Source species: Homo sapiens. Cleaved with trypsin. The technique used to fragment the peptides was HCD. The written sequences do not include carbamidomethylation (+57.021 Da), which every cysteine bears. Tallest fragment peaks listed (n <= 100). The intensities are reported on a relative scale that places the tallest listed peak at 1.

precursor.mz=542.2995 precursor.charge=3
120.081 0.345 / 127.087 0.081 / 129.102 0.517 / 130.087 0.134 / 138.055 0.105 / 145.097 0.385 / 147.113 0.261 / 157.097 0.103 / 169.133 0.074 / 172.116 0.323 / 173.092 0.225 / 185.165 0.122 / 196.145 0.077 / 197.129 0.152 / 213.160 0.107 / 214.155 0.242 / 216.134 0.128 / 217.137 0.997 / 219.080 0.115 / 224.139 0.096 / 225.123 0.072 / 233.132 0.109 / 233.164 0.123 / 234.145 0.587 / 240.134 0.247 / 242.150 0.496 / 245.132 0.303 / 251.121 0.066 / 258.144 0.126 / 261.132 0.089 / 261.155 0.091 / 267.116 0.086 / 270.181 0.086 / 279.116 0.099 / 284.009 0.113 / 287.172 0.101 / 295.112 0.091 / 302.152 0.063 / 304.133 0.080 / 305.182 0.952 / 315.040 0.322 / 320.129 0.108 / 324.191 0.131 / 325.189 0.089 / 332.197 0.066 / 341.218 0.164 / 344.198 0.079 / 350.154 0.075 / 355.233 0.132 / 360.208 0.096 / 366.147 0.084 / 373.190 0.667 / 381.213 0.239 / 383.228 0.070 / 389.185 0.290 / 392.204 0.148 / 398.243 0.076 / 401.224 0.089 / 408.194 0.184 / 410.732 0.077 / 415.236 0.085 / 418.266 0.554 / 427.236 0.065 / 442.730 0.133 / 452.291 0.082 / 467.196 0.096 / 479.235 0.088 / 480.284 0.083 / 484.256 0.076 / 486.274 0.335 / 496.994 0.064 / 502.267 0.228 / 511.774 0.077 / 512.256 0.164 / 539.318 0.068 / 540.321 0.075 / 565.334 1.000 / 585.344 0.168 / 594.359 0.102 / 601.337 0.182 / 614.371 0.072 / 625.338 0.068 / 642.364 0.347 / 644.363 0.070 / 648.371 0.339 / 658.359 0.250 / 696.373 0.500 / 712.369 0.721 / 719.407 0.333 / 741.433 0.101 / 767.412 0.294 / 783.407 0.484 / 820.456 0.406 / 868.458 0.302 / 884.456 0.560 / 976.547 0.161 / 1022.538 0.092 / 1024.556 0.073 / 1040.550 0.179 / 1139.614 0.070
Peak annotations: y1 147.113, y2 234.145, y3 305.182, y4 418.266, y5 565.334, y6 712.369, y7 783.407, y7²⁺ 392.204, y8 884.456, y8²⁺ 442.730, y10 1040.550, y11 1139.614, b2 245.132, b3 373.190, b4 486.274, b5 585.344, b6 642.364, b7 741.433, y1-H2O 129.102, y1-NH3 130.087, y2-H2O 216.134, y3-H2O 287.172, y6-CH4SO 648.371, y7-CH4SO 719.407, y7-CH4SO²⁺ 360.208, y8-CH4SO 820.456, y8-CH4SO²⁺ 410.732, y10-CH4SO 976.547, y10-H2O 1022.538, y10-H2O²⁺ 511.774, b6-NH3 625.338, a2 217.137, a6 614.371, int TA-CO 145.097, int VG 157.097, int TA 173.092, int LV-CO 185.165, int LV 213.160, int LQ-CO 214.155, int AM[Oxidation] 219.080, int GVT-H2O 240.134, int LQ 242.150, int GVT 258.144, int M[Oxidation]F-CO 267.116, int LVG 270.181, int M[Oxidation]F 295.112, int TAM[Oxidation] 320.129, int FIA 332.197, int QLV 341.218, int LQL 355.233, int AM[Oxidation]F 366.147, int QLVG 398.243, int M[Oxidation]FI 408.194, int TAM[Oxidation]F 467.196, int AM[Oxidation]FI 479.235, F immonium 120.081
Candidates:
#1 MLQLVGVTAM[Oxidation]FIASK, probability 99%
Mass error: +2.4 ppm
Bond coverage: 13 of 14
Protein match: G2/mitotic-specific cyclin-B1 (CCNB1, P14635)
Measured neutral mass: 1623.877 Da
Order taken from the database: M1-L2